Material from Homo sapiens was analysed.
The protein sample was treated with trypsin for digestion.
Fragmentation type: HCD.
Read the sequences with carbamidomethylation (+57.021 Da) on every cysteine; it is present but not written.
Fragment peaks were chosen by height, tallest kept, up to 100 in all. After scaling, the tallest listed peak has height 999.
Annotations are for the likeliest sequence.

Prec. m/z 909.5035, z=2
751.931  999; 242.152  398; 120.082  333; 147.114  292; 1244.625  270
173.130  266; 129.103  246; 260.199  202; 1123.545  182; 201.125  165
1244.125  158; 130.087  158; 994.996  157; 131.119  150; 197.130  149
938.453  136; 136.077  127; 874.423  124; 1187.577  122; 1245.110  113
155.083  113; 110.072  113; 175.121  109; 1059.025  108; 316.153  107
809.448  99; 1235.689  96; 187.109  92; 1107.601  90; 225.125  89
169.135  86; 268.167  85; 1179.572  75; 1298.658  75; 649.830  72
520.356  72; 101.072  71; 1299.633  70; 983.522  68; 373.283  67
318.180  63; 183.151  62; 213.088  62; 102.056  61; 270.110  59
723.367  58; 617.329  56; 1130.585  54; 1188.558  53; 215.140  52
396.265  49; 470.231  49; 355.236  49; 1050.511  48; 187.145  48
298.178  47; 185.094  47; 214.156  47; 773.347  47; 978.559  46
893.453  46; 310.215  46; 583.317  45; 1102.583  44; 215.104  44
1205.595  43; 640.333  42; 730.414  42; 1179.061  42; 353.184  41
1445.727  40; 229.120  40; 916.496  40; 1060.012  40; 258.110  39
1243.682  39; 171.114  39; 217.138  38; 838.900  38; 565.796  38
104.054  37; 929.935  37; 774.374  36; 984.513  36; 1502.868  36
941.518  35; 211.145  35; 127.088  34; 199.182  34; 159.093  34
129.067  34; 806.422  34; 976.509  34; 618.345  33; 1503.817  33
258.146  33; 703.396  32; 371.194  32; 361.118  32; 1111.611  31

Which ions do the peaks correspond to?
147.114 [y1] | 260.199 [y2] | 373.283 [y3] | 520.356 [y4] | 978.559 [y8] | 1107.601 [y9] | 1235.689 [y10] | 618.345 [y10++] | 1502.868 [y13] | 751.931 [y13++] | 809.448 [y14++] | 201.125 [b2] | 316.153 [b3] | 470.231 [b5] | 583.317 [b6] | 1298.658 [b12] | 649.830 [b12++] | 1445.727 [b13] | 723.367 [b13++] | 129.103 [y1-H2O] | 130.087 [y1-NH3] | 938.453 [b9-NH3] | 173.130 [a2] | 268.167 [int(PGL)] | 270.110 [int(DPG)] | 396.265 [int(PGLK)] | 640.333 [int(PGLKED)] | 102.056 [Imm-E] | 120.082 [Imm-F]

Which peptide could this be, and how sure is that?
SIDPGLKEDTLQ[Deamidated]FLIK, 99%

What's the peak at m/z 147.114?
The peak at m/z 147.114 is the ion y1, which here means the last residue (K), charge 1+.

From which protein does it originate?
Condensin complex subunit 1 (NCAPD2, Q15021), residues 72 to 87.

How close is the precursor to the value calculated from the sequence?
Theoretical m/z = 909.4984, thus error = +5.6 ppm.

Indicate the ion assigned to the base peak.
Ion y13++ is the peak at m/z 751.931: the last 13 residues (PGLKEDTLQFLIK), charge 2+.